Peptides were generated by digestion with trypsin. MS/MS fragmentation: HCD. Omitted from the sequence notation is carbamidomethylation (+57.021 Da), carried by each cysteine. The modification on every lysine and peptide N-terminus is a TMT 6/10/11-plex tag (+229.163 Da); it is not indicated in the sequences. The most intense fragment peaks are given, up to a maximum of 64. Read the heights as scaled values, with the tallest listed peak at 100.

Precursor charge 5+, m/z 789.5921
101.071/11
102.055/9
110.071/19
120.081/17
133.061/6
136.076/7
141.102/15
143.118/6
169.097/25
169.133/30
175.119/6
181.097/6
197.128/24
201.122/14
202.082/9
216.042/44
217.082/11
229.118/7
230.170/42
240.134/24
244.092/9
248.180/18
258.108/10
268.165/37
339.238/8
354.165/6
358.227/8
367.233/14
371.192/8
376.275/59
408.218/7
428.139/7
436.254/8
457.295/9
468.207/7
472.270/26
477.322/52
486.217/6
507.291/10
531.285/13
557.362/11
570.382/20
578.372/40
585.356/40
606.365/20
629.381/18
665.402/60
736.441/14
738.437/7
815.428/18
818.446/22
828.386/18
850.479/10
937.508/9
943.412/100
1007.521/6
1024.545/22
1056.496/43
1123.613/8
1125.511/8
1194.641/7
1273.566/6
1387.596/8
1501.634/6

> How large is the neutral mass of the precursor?
(m/z − 1.00728) × 5 = 3942.924 Da.

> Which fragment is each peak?
y(1) +K (376.275) | y(2) +T (477.322) | y(3) +T (578.372) | y(4) +S (665.402) | y(5) +A (736.441) | y(6) +N (850.479) | y(7) +S (937.508) | y(8) +S (1024.545) | y(9) +V (1123.613) | y(10) +A (1194.641) | b(2) +AG (358.227) | b(3) +N (472.270) | b(4) +L (585.356) | b(5) +Y(+79.97) (828.386) | b(6) +D (943.412) | b(7) +I (1056.496) | b(10) +SED (1387.596) | b(11) +N (1501.634) | y(8)-17 (1007.521) | b(8)-18 (1125.511) | a(4) (557.362) | internal-PA-28 (141.102) | internal-PA (169.097) | internal-PV-28 (169.133) | internal-PV (197.128) | internal-IS (201.122) | internal-NS (202.082) | internal-SE (217.082) | internal-DI (229.118) | internal-PAA (240.134) | internal-DQ (244.092) | internal-QE (258.108) | internal-APV (268.165) | internal-PVAV (367.233) | internal-LQE (371.192) | internal-PAAPV (436.254) | internal-QELD (486.217) | internal-PAAPVA (507.291) | Imm-Q (101.071) | Imm-E (102.055) | Imm-Y (136.076) | Imm-Y(ph) (216.042) | cleaved tag (230.170)

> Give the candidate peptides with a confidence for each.
AGNLY(+79.97)DISEDNSLQELDQPAAPVAVSSNASTTK
Certainty: 0.99